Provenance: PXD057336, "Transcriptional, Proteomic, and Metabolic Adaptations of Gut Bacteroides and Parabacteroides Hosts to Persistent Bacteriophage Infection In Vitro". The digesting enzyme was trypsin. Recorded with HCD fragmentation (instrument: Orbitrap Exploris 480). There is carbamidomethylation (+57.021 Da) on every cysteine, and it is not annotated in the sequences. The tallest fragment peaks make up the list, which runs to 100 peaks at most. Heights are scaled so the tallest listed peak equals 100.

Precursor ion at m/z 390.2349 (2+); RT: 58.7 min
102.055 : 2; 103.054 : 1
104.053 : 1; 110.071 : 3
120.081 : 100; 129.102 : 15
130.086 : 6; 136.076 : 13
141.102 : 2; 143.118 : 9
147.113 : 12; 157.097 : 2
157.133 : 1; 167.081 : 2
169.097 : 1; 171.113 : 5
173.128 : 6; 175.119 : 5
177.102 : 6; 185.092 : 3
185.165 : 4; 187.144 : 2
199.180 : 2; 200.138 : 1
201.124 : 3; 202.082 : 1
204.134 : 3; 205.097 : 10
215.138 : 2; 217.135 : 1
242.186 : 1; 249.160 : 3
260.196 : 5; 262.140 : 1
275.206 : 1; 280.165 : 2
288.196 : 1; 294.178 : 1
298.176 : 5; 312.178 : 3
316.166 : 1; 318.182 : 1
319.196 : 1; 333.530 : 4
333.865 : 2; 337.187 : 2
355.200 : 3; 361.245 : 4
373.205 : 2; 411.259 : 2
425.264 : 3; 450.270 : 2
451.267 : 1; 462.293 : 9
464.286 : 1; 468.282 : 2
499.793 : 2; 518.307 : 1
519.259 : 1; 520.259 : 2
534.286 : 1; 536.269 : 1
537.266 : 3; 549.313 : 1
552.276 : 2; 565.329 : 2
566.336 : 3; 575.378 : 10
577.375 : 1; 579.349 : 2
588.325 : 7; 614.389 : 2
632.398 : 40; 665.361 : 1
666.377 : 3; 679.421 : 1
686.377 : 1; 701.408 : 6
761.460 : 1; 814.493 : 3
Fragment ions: 120.081 = immonium F, 129.102 = y1-H2O, 130.086 = y1-NH3, 143.118 = GL-CO internal, 147.113 = y1, 171.113 = GL internal, 177.102 = a2, 187.144 = LT-CO internal, 205.097 = b2, 215.138 = LT internal, 242.186 = y2-H2O, 260.196 = y2, 288.196 = y5 2+, 318.182 = b3, 361.245 = y3, 462.293 = y4, 575.378 = y5, 614.389 = y6-H2O, 632.398 = y6
Candidates, best first:
1. FGLTTLK (confidence 0.99)
Chemical formula: C37H62N8O10 | Mass error: -4.7 ppm | Explained intensity: 61% | Bond coverage: 6 of 6 | Order not fixed by the main ion series: none